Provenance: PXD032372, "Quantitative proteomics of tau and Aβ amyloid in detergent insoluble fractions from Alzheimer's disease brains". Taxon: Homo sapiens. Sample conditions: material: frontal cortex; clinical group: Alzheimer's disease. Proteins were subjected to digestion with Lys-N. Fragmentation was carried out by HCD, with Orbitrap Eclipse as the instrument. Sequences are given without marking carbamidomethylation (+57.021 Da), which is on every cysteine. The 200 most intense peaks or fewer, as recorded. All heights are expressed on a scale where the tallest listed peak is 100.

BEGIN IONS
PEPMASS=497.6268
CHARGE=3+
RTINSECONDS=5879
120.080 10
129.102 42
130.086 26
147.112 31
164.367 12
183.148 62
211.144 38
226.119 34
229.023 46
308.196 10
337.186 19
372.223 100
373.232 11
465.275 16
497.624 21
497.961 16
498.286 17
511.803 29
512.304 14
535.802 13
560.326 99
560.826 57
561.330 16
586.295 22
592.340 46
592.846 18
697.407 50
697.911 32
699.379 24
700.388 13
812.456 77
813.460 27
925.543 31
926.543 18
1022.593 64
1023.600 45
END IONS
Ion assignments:
- 147.112: y1 +K
- 372.223: y3 +PQ
- 535.802: y10^2
- 592.340: y11^2 +L
- 697.407: y13^2 +PI
- 465.275: y13^3
- 308.196: b3 +PPI
- 560.326: b11^2
- 129.102: y1-H2O
- 130.086: y1-NH3
- 497.624: parent^3
- 183.148: int. PI-CO
- 211.144: int. PI
- 226.119: int. PQ
- 497.961: parent^3 M+1
- 560.826: b11^2 M+1
- 561.330: b11^2 M+2
- 592.846: y11^2 M+1
- 697.911: y13^2 M+1
Candidates, best first: {"PPILLGRLGSDPQK": 0.90}
Elemental formula: C67H115N19O19; Calculated monoisotopic mass: 1489.8617 Da; Backbone bonds with an ion: 5 of 13; Observed mass: 1489.859 Da; Specificity: one end was not made by the enzyme; Stretches of unproven order: P2-I3, L5-D11, P12-Q13